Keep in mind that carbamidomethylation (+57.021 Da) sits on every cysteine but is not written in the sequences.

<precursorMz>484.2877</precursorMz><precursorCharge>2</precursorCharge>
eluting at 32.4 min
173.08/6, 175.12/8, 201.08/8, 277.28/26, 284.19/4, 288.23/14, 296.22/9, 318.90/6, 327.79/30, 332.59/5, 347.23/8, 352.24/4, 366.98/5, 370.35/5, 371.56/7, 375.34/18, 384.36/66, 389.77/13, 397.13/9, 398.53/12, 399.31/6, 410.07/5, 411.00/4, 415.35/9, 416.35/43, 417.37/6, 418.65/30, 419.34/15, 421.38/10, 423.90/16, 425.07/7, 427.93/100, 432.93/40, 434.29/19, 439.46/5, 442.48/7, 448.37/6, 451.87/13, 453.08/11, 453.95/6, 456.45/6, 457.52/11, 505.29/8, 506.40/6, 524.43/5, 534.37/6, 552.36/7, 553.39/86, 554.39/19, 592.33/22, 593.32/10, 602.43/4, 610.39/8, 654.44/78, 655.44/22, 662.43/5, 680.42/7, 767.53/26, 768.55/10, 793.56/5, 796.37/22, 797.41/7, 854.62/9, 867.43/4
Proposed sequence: LSLTHQLR
Confidence: confident
Molecular formula: C42H74N14O12; Bond coverage: 7 of 7; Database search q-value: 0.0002; Protein's organism: Saccharomyces cerevisiae; Observed mass: 966.561 Da
Explained peaks: 427.93 is y7(2+) | 553.39 is y4 | 654.44 is y5 | 384.36 is y6(2+) | 416.35 is y3 | 327.79 is y5(2+) | 767.53 is y6 | 655.44 is y5 iso1 | 554.39 is y4 iso1 | 288.23 is y2 | 768.55 is y6 iso1 | 415.35 is b4 | 296.22 is b3-H2O | 854.62 is y7 | 175.12 is y1 | 201.08 is b2 | 552.36 is b5 | 680.42 is b6 | 534.37 is b5-H2O | 417.37 is y3 iso1 | 793.56 is b7 | 524.43 is a5 | 662.43 is b6-H2O

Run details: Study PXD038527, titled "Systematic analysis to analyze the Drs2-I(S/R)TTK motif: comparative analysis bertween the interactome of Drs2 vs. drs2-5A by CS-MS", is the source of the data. The material is from Saccharomyces cerevisiae. Conditions of this sample: material: cells; treatment: DSSO crosslinking 2.5 mM; extract: GFP-Trap pull-down. Digested with trypsin. Fragmentation was carried out by CID, with LTQ Orbitrap Velos as the instrument. Low-resolution MS/MS; allow 0.5 m/z on fragment masses.